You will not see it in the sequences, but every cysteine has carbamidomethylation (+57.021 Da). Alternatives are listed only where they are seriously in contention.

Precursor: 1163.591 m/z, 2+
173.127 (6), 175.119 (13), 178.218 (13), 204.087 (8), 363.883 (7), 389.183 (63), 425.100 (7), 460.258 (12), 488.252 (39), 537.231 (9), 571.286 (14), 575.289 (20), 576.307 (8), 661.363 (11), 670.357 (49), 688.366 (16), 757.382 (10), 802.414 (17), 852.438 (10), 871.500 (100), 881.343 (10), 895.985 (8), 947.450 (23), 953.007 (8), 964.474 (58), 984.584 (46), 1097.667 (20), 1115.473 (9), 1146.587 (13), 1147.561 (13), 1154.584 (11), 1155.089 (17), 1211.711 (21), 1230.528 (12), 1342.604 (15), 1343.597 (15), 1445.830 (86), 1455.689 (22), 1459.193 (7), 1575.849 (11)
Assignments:
175.119 y1 +R
661.363 y6
871.500 y8 +PL
984.584 y9 +L
1097.667 y10 +I
1211.711 y11 +N
1445.830 y13 +PH
537.231 b5
1115.473 b10
1342.604 b12 +NI
1455.689 b13 +L
947.450 b18-NH3++
1154.584 precursor-H2O++
1155.089 precursor-NH3++
1343.597 b12 M+1
Possible peptides: {"SSTFNSQEPHNILPLASSQIR": "strong"}
Intensity explained: 49%
Bonds covered: 8 of 20
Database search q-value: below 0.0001
Organism: Homo sapiens
Measured neutral mass: 2325.167 Da

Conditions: The sample derives from Homo sapiens. Experimental condition: material: retinal pigment epithelium, organelle-enriched fraction; clinical group: no AMD (Minnesota Grading System stage 1). Digest: trypsin. Spectrometer: Orbitrap Fusion Lumos.